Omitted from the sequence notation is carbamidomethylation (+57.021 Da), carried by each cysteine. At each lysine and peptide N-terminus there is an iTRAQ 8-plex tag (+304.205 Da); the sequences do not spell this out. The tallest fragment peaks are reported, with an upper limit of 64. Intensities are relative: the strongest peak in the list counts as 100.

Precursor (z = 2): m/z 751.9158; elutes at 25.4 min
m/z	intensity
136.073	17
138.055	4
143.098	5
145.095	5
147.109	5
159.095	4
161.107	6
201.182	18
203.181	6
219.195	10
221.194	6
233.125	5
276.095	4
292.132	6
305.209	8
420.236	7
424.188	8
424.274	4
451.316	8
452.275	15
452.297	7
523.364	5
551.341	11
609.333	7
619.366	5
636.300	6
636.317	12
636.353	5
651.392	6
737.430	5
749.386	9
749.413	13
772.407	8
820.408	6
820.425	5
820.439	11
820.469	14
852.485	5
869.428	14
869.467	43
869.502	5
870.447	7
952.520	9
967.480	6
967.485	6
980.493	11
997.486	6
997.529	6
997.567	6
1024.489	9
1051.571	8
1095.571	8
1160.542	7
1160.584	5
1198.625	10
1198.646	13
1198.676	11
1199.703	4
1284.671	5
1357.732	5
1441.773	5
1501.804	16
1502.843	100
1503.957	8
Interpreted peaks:
1502.843 p
452.275 b1
551.341 b2
749.386 y4-NH3
952.520 y5
1051.571 y6
305.209 whole tag
451.316 y1
651.392 y3
737.430 b3
523.364 a2
Peptide matches: {"FVWDEAK": 0.90}
Monoisotopic mass: 1501.8390 Da
Error: -14.6 ppm
Share of listed intensity explained: 29%
Bonds covered: 5 of 6
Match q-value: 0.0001
Order not shown by the fragments: E5-A6

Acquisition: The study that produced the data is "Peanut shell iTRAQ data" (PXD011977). Material from Arachis hypogaea was analysed. Experimental condition: run type: fraction series; material: shell; extract: high-pH reversed-phase peptide fraction; itraq channels: mixed treatment conditions. Proteins were digested with trypsin. Run on TripleTOF 5600.